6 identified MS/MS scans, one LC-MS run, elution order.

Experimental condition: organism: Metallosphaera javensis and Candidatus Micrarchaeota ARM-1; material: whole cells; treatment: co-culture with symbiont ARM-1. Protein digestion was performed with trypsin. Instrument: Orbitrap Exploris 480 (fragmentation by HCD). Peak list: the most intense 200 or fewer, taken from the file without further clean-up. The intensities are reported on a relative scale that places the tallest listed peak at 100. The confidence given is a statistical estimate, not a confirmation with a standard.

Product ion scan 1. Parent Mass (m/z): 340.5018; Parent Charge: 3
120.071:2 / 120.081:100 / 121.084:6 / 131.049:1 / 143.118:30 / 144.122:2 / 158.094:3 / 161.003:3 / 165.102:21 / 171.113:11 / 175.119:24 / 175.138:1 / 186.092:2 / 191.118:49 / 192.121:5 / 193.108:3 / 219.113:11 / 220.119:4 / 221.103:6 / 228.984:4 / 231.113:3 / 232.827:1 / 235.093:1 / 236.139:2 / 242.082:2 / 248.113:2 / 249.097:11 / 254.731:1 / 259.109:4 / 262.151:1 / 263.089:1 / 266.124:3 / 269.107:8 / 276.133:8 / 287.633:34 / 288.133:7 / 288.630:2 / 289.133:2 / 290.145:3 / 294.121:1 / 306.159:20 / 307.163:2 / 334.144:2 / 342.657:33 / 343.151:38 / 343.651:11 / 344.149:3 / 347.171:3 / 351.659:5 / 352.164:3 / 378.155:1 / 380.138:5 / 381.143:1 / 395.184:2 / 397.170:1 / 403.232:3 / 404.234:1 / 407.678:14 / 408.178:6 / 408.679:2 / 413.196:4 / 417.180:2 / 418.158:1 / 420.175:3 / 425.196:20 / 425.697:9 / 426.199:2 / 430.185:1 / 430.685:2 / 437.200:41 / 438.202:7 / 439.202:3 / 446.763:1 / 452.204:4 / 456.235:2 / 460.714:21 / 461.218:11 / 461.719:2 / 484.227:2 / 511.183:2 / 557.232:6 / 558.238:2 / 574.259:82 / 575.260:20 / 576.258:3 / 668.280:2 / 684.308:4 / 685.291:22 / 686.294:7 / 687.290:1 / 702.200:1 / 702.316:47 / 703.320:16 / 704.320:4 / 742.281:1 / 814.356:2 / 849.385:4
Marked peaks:
- y1, 175.12
- y2, 306.16
- y3, 437.20
- y4, 574.26
- y4++, 287.63
- y5, 702.32
- y5++, 351.66
- y6, 849.39
- y6++, 425.20
- y7++, 460.71
- b2, 171.11
- y1-NH3, 158.09
- y3-NH3, 420.18
- y4-NH3, 557.23
- y5-NH3, 685.29
- y5-NH3++, 343.15
- y7-NH3++, 452.20
- a2, 143.12
- internal AF-CO, 191.12
- internal AF, 219.11
- internal MM-CO, 235.09
- internal MM, 263.09
- internal QH, 266.12
- internal HM, 269.11
- internal FQ, 276.13
- internal AFQ, 347.17
- internal FQH, 413.20
- internal AFQH, 484.23
- immonium F, 120.08
- immonium F isotope, 121.08
- a2 isotope, 144.12
- internal AF-CO isotope, 192.12
- y4++ isotope, 288.13
- y2 isotope, 307.16
- y5-NH3++ isotope, 343.65
- y5++ isotope, 352.16
- y6++ isotope, 425.70
- y6++ 2nd isotope, 426.20
- y3 isotope, 438.20
- y3 2nd isotope, 439.20
- y7++ isotope, 461.22
- y7++ 2nd isotope, 461.72
- y4-NH3 isotope, 558.24
- y4 isotope, 575.26
- y4 2nd isotope, 576.26
- y5-NH3 isotope, 686.29
- y5 isotope, 703.32
- y5 2nd isotope, 704.32
Candidates, best first:
- VAFQHMMR | 0.99

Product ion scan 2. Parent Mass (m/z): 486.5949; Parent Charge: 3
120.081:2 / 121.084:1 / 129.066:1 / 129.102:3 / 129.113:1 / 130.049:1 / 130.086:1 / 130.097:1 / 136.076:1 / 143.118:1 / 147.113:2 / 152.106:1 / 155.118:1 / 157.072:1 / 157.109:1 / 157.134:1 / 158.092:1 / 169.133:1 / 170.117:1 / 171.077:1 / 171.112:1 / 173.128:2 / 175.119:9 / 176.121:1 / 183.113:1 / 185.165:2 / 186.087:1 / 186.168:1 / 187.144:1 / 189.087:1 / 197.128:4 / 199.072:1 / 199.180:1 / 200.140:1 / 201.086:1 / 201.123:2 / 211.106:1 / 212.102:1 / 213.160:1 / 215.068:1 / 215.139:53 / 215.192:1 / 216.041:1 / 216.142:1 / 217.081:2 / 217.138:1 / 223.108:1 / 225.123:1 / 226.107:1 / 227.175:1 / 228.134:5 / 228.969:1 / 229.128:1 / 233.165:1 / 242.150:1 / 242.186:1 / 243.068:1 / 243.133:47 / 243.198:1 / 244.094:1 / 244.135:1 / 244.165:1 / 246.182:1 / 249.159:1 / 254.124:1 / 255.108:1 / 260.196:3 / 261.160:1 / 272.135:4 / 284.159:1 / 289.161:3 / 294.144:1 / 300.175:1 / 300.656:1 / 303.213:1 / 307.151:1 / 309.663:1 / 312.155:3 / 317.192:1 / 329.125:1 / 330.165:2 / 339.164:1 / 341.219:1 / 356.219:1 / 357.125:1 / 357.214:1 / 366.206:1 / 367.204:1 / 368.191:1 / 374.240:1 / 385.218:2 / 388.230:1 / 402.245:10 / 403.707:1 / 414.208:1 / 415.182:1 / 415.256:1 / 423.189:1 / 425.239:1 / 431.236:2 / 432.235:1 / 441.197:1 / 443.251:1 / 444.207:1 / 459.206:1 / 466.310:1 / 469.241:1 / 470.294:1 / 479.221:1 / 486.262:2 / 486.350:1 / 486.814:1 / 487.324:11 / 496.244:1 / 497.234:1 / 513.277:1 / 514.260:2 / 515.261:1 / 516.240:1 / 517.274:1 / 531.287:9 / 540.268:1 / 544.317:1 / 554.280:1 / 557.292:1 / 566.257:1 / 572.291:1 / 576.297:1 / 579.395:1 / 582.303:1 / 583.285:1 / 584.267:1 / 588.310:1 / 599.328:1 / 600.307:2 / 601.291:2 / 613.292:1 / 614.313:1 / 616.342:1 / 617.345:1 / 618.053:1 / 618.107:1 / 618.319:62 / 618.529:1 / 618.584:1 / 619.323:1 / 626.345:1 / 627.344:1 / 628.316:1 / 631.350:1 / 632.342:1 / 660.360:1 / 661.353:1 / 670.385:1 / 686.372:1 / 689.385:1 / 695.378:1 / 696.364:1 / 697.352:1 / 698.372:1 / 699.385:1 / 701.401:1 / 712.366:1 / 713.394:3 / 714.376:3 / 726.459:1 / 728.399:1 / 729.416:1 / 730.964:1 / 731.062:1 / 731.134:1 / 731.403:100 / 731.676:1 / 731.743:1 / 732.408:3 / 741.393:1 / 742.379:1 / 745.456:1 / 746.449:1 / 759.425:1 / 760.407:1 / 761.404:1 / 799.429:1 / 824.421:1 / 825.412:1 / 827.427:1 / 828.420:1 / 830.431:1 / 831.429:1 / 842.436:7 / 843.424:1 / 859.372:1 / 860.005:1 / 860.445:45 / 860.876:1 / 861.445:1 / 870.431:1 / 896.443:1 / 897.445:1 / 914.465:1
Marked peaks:
- y1, 175.12
- y3, 317.19
- y4, 431.24
- y5, 544.32
- y6, 631.35
- y8, 831.43
- b3, 385.22
- b4, 514.26
- b5, 627.34
- b7, 827.43
- y1-H2O, 157.11
- y1-NH3, 158.09
- y2-NH3, 229.13
- y7-H2O, 742.38
- b3-H2O, 367.20
- b3-NH3, 368.19
- b4-NH3, 497.23
- b8-H2O, 896.44
- a7, 799.43
- immonium R, 129.11
- y1 isotope, 176.12
- y4 isotope, 432.24
- b4 isotope, 515.26
- b8-H2O isotope, 897.45
Candidates, best first:
- LRDEIAESLNAAR | 0.90

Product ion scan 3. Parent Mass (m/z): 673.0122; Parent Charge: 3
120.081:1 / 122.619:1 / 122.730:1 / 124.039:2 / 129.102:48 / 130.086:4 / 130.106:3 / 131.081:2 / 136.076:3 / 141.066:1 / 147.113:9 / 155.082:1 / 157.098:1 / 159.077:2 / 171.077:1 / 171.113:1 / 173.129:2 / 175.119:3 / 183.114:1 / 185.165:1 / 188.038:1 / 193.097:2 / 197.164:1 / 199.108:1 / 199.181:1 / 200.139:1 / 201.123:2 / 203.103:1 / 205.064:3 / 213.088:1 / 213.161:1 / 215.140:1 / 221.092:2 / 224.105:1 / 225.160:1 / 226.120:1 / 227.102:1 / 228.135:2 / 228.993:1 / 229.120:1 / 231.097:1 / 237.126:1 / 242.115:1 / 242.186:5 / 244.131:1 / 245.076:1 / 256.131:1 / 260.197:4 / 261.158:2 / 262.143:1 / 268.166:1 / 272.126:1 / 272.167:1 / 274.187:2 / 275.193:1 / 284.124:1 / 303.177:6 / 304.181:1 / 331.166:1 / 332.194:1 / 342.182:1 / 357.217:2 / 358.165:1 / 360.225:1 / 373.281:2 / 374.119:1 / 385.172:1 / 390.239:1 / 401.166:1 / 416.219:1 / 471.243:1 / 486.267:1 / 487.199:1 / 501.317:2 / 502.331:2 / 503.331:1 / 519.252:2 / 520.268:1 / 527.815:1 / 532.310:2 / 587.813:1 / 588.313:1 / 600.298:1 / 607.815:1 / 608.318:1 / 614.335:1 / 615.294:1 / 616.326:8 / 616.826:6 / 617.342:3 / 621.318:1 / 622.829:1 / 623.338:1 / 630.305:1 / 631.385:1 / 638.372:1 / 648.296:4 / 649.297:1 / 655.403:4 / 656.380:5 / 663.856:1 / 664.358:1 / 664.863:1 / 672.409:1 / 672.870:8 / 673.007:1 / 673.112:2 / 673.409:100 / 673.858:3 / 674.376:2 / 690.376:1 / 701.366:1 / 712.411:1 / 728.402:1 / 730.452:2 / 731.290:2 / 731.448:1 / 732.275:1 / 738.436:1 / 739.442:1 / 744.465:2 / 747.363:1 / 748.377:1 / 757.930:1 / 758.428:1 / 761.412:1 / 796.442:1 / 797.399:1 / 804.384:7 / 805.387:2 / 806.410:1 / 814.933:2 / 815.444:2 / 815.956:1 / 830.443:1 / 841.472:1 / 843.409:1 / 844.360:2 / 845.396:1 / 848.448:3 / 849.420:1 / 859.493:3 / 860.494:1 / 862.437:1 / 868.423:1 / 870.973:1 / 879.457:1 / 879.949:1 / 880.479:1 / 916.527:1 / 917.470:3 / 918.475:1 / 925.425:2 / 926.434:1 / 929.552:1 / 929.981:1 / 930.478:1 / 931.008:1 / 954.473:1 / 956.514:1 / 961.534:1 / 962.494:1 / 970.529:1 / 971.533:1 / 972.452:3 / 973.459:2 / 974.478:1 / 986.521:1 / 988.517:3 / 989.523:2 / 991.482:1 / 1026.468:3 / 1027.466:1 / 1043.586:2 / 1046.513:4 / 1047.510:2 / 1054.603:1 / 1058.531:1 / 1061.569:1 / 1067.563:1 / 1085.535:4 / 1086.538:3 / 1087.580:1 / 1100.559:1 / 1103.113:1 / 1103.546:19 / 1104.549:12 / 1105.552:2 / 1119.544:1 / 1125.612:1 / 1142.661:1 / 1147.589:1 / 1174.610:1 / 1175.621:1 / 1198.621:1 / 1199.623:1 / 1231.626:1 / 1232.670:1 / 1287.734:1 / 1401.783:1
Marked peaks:
- y1, 175.12
- y2, 303.18
- y4, 519.25
- y5, 648.30
- y6, 747.36
- y7, 804.38
- y8, 917.47
- y9, 1046.51
- y10, 1174.61
- y10++, 587.81
- y12++, 701.37
- y14++, 814.93
- y15++, 879.46
- y16++, 929.98
- b2, 159.08
- b9++, 486.27
- b10, 1100.56
- b2-H2O, 141.07
- b3-H2O, 242.12
- b16-NH3++, 849.42
- a2, 131.08
- y2 isotope, 304.18
- y10++ isotope, 588.31
- y5 isotope, 649.30
- y7 isotope, 805.39
- y8 isotope, 918.48
- y16++ isotope, 930.48
- y9 isotope, 1047.51
- y10 isotope, 1175.62
Candidates, best first:
- ASTENLNLKEIGVETDQR | 0.99

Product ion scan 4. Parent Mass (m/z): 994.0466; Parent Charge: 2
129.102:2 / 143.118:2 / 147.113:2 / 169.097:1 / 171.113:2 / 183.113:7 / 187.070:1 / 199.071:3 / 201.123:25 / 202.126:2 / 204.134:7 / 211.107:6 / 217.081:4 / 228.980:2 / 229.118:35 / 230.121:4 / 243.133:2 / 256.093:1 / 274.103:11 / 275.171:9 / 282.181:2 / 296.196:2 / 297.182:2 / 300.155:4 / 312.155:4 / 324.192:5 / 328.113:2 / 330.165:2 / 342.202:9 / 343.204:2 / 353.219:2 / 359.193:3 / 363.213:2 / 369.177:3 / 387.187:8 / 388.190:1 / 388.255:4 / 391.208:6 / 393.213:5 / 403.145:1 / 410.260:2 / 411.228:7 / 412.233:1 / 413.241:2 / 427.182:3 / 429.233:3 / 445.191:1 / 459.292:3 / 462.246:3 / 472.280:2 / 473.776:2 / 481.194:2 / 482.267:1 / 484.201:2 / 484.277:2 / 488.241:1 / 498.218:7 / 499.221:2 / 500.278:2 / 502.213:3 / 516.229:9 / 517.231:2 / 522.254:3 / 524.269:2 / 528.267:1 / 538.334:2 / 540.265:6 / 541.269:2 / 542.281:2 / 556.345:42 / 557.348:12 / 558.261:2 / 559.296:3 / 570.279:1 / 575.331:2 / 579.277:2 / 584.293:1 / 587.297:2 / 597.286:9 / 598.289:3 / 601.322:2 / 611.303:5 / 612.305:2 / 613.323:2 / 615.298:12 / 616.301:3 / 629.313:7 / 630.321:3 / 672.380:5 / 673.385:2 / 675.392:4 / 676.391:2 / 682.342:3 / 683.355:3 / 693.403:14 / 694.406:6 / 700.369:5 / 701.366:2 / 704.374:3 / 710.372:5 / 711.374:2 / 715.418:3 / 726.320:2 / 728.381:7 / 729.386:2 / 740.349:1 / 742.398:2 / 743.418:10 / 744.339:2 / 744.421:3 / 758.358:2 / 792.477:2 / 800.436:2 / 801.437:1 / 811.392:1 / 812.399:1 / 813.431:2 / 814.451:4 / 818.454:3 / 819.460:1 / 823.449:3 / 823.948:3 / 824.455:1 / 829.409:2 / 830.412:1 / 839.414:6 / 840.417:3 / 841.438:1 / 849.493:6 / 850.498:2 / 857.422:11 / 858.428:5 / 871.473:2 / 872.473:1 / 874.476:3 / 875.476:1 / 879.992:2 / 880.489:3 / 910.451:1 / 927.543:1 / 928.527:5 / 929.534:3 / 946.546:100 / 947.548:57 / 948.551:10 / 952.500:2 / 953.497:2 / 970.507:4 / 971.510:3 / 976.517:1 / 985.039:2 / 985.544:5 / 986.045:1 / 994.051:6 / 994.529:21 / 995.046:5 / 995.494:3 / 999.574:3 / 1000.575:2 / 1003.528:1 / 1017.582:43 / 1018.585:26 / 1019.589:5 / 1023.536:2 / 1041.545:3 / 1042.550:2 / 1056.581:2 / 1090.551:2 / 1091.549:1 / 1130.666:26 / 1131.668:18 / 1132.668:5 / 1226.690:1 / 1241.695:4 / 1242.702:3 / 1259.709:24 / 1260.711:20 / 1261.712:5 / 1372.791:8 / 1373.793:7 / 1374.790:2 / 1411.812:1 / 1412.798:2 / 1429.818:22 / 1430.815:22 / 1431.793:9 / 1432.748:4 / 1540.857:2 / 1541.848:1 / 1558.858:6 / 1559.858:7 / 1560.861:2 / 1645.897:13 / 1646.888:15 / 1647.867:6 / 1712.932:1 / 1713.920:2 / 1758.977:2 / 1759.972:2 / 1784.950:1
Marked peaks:
- y1, 147.11
- y2, 204.13
- y3, 275.17
- y4, 388.26
- y5, 459.29
- y6, 556.35
- y7, 693.40
- y8, 792.48
- y9, 849.49
- y10, 946.55
- y10++, 473.78
- y11, 1017.58
- y12, 1130.67
- y13, 1259.71
- y14, 1372.79
- y15, 1429.82
- y15++, 715.42
- y16, 1558.86
- y17, 1645.90
- y17++, 823.45
- y18, 1758.98
- y18++, 879.99
- b2, 229.12
- b3, 342.20
- b4, 429.23
- b6, 615.30
- b7, 728.38
- b8, 857.42
- b9, 970.51
- b10, 1041.55
- b17, 1712.93
- y1-H2O, 129.10
- y13-H2O, 1241.70
- y15-H2O, 1411.81
- y15-NH3, 1412.80
- y16-H2O, 1540.86
- y18-NH3++, 871.47
- b2-H2O, 211.11
- b3-H2O, 324.19
- b4-H2O, 411.23
- b5-H2O, 540.27
- b6-H2O, 597.29
- b7-H2O, 710.37
- b8-H2O, 839.41
- b9-H2O, 952.50
- b10-H2O, 1023.54
- a2, 201.12
- parent-H2O++, 985.04
- parent++, 994.05
- internal GL-CO, 143.12
- internal AP, 169.10
- internal GL, 171.11
- internal EG, 187.07
- internal SE-H2O, 199.07
- internal SE, 217.08
- internal LE, 243.13
- internal SEG-H2O, 256.09
- internal SEG, 274.10
- internal LAP, 282.18
- internal EGL, 300.16
- internal ISE-H2O, 312.16
- internal ISE, 330.17
- internal PALA, 353.22
- internal ISEG, 387.19
- internal PGVH, 391.21
- internal GLEL, 413.24
- internal PGVHPA, 559.30
- a2 isotope, 202.13
- b2 isotope, 230.12
- b3 isotope, 343.20
- internal ISEG isotope, 388.19
- b4-H2O isotope, 412.23
- b5-H2O isotope, 541.27
- y6 isotope, 557.35
- b6-H2O isotope, 598.29
- b6 isotope, 616.30
- y7 isotope, 694.41
- b7-H2O isotope, 711.37
- b7 isotope, 729.39
- y17++ isotope, 823.95
- y17++ 2nd isotope, 824.46
- b8-H2O isotope, 840.42
- y9 isotope, 850.50
- b8 isotope, 858.43
- y18++ isotope, 880.49
- y10 isotope, 947.55
- y10 2nd isotope, 948.55
- b9-H2O isotope, 953.50
- b9 isotope, 971.51
- y11 isotope, 1018.59
- y11 2nd isotope, 1019.59
- b10 isotope, 1042.55
- y12 isotope, 1131.67
- y12 2nd isotope, 1132.67
- y13-H2O isotope, 1242.70
- y13 isotope, 1260.71
- y13 2nd isotope, 1261.71
- y14 isotope, 1373.79
- y14 2nd isotope, 1374.79
- y15 isotope, 1430.82
- y16-H2O isotope, 1541.85
- y16 isotope, 1559.86
- y16 2nd isotope, 1560.86
- y17 isotope, 1646.89
- y18 isotope, 1759.97
Candidates, best first:
- EVISEGLELAPGVHPALAGK | 0.99

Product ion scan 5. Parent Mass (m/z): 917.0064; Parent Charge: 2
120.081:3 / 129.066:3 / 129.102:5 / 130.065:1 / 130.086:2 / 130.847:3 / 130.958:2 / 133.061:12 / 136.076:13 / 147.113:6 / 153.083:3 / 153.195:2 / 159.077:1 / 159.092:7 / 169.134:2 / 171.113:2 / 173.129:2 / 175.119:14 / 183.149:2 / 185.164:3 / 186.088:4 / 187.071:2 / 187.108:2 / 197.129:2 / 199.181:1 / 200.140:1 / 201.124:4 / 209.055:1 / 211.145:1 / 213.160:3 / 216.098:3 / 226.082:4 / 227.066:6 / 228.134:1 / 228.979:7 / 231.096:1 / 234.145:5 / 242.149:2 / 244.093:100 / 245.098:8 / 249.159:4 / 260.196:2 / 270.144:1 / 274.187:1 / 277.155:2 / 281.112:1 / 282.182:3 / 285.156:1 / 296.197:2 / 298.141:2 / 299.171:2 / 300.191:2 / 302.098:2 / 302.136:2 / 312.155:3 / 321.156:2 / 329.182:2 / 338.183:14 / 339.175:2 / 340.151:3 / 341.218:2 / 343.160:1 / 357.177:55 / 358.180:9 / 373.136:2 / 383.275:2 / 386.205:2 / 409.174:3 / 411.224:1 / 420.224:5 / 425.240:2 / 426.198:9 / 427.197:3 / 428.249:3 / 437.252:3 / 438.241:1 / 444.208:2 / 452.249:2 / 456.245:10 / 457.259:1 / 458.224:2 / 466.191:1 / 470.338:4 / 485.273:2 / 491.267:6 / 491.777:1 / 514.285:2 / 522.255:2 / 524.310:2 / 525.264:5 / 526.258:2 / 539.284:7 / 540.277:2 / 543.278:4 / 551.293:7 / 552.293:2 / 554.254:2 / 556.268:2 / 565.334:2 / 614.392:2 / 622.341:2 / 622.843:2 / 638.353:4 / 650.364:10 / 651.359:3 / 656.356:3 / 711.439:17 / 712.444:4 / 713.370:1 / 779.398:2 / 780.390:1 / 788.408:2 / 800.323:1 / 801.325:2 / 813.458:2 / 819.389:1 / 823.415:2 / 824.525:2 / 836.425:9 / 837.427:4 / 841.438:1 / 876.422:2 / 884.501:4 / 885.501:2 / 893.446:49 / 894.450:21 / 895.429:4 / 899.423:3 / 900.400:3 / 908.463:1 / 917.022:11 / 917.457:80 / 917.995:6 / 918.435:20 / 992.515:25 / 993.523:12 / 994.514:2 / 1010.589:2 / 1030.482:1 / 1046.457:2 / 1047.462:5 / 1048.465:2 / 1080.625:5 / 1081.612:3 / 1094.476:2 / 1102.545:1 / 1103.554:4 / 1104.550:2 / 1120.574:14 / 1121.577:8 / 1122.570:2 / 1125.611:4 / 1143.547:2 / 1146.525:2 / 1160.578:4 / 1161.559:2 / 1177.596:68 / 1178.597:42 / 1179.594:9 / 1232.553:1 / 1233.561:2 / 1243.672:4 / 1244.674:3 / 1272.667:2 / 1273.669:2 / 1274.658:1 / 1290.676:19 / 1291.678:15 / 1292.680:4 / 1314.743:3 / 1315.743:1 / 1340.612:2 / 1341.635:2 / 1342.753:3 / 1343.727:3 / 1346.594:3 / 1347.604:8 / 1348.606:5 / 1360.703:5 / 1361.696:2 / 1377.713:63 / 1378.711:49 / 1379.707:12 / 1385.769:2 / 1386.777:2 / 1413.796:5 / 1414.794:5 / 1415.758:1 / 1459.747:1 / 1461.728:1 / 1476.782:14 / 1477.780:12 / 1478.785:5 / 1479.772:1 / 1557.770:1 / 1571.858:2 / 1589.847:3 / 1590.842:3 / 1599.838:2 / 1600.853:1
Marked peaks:
- y1, 147.11
- y2, 234.15
- y3, 420.22
- y4, 491.27
- b3, 383.28
- b7, 813.46
- b8, 884.50
- b10, 1080.63
- b11, 1243.67
- b11++, 622.34
- b12, 1342.75
- b13, 1413.80
- b14, 1599.84
- y1-H2O, 129.10
- y1-NH3, 130.09
- immonium F, 120.08
- immonium Y, 136.08
- immonium W, 159.09
- b11++ isotope, 622.84
- b8 isotope, 885.50
- b11 isotope, 1244.67
- b13 isotope, 1414.79
- b14 isotope, 1600.85
Candidates, best first:
- RLIPGFEAPVYVAWSK | 0.90

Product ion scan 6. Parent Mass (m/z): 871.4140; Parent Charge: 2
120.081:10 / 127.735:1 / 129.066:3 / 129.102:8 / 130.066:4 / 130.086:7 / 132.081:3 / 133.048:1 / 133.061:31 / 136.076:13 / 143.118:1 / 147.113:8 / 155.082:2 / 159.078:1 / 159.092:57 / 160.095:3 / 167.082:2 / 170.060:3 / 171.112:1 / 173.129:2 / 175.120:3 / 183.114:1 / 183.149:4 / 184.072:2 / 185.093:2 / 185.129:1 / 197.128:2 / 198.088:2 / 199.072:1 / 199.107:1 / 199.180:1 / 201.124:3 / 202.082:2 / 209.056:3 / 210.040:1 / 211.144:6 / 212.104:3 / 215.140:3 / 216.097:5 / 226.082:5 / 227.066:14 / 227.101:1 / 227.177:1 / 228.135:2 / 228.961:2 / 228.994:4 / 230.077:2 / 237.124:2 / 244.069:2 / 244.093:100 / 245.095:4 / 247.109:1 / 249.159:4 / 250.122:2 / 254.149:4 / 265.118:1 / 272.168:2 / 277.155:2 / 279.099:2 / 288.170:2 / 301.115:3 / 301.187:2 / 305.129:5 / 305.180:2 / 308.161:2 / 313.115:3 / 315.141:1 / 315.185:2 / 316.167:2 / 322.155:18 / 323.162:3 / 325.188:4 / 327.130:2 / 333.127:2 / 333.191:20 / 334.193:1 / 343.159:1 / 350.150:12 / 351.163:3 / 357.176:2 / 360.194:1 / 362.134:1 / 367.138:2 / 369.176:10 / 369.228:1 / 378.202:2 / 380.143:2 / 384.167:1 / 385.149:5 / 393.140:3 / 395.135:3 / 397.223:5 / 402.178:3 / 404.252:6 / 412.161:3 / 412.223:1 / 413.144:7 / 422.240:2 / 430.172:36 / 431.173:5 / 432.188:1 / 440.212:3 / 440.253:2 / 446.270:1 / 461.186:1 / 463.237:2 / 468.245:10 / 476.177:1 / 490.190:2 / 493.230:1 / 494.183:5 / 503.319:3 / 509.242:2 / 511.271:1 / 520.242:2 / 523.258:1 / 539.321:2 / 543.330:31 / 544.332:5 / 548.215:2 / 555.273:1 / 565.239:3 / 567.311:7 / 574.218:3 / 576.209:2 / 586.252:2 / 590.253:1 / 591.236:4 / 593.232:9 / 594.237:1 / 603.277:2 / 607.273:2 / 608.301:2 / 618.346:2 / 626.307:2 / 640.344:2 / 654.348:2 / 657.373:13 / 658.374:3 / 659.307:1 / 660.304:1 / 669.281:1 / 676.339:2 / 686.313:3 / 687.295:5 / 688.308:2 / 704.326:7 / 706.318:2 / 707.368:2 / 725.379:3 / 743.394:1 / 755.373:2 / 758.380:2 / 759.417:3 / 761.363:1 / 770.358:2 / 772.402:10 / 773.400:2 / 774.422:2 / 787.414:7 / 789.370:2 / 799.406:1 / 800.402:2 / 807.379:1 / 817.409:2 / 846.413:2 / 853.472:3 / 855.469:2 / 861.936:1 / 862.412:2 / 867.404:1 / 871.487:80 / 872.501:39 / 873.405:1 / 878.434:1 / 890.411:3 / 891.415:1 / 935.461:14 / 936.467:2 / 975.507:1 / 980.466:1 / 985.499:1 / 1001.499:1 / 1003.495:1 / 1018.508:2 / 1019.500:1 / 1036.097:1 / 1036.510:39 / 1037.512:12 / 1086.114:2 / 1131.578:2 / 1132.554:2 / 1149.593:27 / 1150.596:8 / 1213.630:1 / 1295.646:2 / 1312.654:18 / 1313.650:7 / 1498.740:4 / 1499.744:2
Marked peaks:
- y1, 147.11
- y2, 333.19
- y4, 543.33
- y5, 657.37
- y6, 772.40
- y7, 935.46
- y8, 1036.51
- y9, 1149.59
- y10, 1312.65
- y11, 1498.74
- b2, 244.09
- b3, 430.17
- b4, 593.23
- b5, 706.32
- y1-H2O, 129.10
- y1-NH3, 130.09
- y2-NH3, 316.17
- y5-NH3, 640.34
- y6-NH3, 755.37
- y8-H2O, 1018.51
- y9-H2O, 1131.58
- b2-H2O, 226.08
- b2-NH3, 227.07
- b3-H2O, 412.16
- b3-NH3, 413.14
- b4-NH3, 576.21
- b5-H2O, 688.31
- a2, 216.10
- a3, 402.18
- a4, 565.24
- parent-H2O++, 862.41
- internal PL-CO, 183.15
- internal IT-H2O, 197.13
- internal DN-CO, 202.08
- internal PL, 211.14
- internal NP, 212.10
- internal IT, 215.14
- internal DN, 230.08
- internal TY-CO, 237.12
- internal TY-H2O, 247.11
- internal YI-CO, 249.16
- internal TY, 265.12
- internal YI, 277.16
- internal YD, 279.10
- internal WY-CO, 322.16
- internal NPL, 325.19
- internal DNP, 327.13
- internal WY, 350.15
- internal YIT-H2O, 360.19
- internal TYD-H2O, 362.13
- internal YIT, 378.20
- internal TYD, 380.14
- internal YDN, 393.14
- internal PLW, 397.22
- internal DNPL, 440.21
- internal WYI, 463.24
- internal YDNP, 490.19
- internal ITYD, 493.23
- immonium Y, 136.08
- immonium W, 159.09
- immonium W isotope, 160.10
- b2 isotope, 245.10
- y2 isotope, 334.19
- b3 isotope, 431.17
- y4 isotope, 544.33
- b4 isotope, 594.24
- y5 isotope, 658.37
- y6 isotope, 773.40
- y7 isotope, 936.47
- y8 isotope, 1037.51
- y9 isotope, 1150.60
- y10 isotope, 1313.65
- y11 isotope, 1499.74
Candidates, best first:
- DQWYITYDNPLWK | 0.99